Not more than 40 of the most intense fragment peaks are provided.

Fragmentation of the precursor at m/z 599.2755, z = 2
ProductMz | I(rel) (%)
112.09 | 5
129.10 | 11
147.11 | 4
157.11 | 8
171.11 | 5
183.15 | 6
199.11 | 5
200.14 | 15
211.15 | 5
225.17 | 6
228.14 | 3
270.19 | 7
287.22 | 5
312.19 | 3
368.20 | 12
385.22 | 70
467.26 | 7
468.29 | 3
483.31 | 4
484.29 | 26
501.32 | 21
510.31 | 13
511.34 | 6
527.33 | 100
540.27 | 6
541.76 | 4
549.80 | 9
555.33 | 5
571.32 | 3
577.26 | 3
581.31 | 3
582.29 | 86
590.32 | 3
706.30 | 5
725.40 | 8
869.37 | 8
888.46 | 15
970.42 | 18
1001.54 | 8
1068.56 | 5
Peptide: NITYEGEESR
Confidence: 0.90
Mods: none
Chemical formula: C49H76N14O21
Monoisotopic mass: 1196.5309 Da
Error: +4.6 ppm
Matched intensity: 12%
Bond coverage: 4 of 9
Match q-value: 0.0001
Protein: Ferredoxin hydrogenase (DEACI_0388, A0A8S0VY21)
Residues: 126-135
Taxon: Acididesulfobacillus acetoxydans
Fragment ions:
* 112.09 = imm. R-NH3
* 157.11 = y(1)-H2O
* 200.14 = a(2)
* 228.14 = b(2)
* 577.26 = y(5)
* 706.30 = y(6)
* 869.37 = y(7)
* 970.42 = y(8)

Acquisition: Derived from Acididesulfobacillus acetoxydans. Sample conditions: strain: DSM 29876; material: cells; medium: anoxic basal medium with glycerol and yeast extract; time: mid-exponential phase; treatment: sulfate as electron acceptor (20 mM sulfate). Proteins were subjected to digestion with trypsin. Spectra from Orbitrap Exploris 480, fragmentation method HCD.